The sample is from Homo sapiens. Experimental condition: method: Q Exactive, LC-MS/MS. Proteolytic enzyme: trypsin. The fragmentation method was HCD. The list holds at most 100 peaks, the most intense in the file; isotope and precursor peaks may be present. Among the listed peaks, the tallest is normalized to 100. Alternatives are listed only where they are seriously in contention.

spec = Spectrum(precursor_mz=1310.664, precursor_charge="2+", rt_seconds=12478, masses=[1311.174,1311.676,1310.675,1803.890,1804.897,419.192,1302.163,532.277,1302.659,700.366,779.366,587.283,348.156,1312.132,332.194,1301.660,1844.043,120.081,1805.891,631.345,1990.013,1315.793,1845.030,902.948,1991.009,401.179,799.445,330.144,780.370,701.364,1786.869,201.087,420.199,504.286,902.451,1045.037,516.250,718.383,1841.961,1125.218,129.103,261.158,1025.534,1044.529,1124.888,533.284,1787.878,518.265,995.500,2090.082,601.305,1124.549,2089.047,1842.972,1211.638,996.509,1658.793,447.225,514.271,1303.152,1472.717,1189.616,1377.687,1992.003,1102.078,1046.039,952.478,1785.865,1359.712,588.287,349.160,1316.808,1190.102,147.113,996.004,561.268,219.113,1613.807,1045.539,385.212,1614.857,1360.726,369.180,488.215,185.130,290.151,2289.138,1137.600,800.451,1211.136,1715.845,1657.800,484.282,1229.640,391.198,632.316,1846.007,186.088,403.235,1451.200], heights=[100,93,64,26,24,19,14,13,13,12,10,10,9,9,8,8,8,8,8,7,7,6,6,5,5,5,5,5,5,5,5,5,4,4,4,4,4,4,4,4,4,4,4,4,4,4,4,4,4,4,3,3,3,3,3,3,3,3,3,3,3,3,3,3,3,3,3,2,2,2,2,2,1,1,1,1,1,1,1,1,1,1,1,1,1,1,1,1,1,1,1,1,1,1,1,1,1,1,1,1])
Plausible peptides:
1) EAFAIVSVPLSEVRDLDFANDANK	confident
PTMs: none
Calculated mass: 2619.3180 Da
Measured neutral mass: 2619.313 Da
Order taken from the database: E1-A2, P9-E12, V13-D17, F18-A19
Fragment annotation:
147.11: y1
261.16: y2
332.19: y3
447.23: y4
561.27: y5
779.37: y7
1377.69: y12
1803.89: y16
902.45: y16^2+
1990.01: y18
995.50: y18^2+
2089.05: y19
201.09: b2
348.16: b3
419.19: b4
532.28: b5
631.35: b6
718.38: b7
1841.96: b17
2289.14: b21
129.10: y1-H2O
1785.87: y16-H2O
1786.87: y16-NH3
330.14: b3-H2O
401.18: b4-H2O
514.27: b5-H2O
700.37: b7-H2O
799.45: b8-H2O
391.20: a4
504.29: a5
1301.66: precursor-H2O^2+
1310.68: precursor^2+
185.13: int AI
186.09: int AN
219.11: int AF
290.15: int AFA
403.24: int AFAI
120.08: F immonium
349.16: b3 13C
420.20: b4 13C
533.28: b5 13C
701.36: b7-H2O 13C
780.37: y7 13C
800.45: b8-H2O 13C
902.95: y16^2+ 13C
996.00: y18^2+ 13C
996.51: y18^2+ 13C2
1302.16: precursor-H2O^2+ 13C
1302.66: precursor-H2O^2+ 13C2
1303.15: precursor-H2O^2+ 13C3
1311.17: precursor^2+ 13C
1311.68: precursor^2+ 13C2
1787.88: y16-NH3 13C
1804.90: y16 13C
1805.89: y16 13C2
1842.97: b17 13C
1991.01: y18 13C
1992.00: y18 13C2